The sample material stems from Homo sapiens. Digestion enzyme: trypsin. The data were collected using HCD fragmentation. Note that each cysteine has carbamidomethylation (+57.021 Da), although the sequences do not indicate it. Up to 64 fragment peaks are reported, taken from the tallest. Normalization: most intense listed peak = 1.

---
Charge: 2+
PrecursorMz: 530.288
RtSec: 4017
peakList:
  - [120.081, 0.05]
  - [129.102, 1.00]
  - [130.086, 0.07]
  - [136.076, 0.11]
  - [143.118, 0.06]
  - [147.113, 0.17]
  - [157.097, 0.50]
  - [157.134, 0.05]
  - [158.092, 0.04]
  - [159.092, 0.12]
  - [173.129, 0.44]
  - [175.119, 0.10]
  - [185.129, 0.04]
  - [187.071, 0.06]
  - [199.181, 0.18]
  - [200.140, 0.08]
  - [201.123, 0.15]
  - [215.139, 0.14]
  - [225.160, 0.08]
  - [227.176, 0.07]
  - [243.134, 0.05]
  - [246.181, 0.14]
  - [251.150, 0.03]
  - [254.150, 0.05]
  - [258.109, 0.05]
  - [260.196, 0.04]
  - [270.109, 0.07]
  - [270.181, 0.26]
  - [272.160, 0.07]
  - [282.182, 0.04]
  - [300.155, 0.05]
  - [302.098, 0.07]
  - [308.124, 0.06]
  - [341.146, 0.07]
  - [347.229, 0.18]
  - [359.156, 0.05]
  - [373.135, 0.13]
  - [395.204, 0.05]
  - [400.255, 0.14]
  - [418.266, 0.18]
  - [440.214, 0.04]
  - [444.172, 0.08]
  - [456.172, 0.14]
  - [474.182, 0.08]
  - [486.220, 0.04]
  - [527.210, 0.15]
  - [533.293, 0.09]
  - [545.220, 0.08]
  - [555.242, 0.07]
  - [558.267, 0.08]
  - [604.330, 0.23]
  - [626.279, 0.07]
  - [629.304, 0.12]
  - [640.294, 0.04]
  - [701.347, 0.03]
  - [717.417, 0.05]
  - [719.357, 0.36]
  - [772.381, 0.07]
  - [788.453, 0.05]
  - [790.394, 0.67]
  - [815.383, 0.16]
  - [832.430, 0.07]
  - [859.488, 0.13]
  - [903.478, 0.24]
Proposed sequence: (carb)-IIADADATVK (prob. 0.99)
Elemental formula: C45H78N12O17 | Monoisotopic mass: 1058.5608 Da | Backbone bonds with an ion: 9 of 9 | Protein's organism: Homo sapiens | Neutral mass: 1058.561 Da
Interpreted peaks: a1 at 129.102, y8 at 790.394, b1 at 157.097, TV-CO internal at 173.129, y7 at 719.357, b2 at 270.181, y9 at 903.478, y6 at 604.330, y4 at 418.266, y3 at 347.229, y1 at 147.113, TV internal at 201.123, y2 at 246.181, y4-H2O at 400.255, ADAD internal at 373.135, y5 at 533.293, y1-NH3 at 130.086, DAD internal at 302.098, y8-H2O at 772.381, ATV internal at 272.160, AD internal at 187.071, ADA internal at 258.109, ATV-H2O internal at 254.150, ADAT internal at 359.156, IA-CO internal at 157.134, IAD internal at 300.155, IA internal at 185.129, y7-H2O at 701.347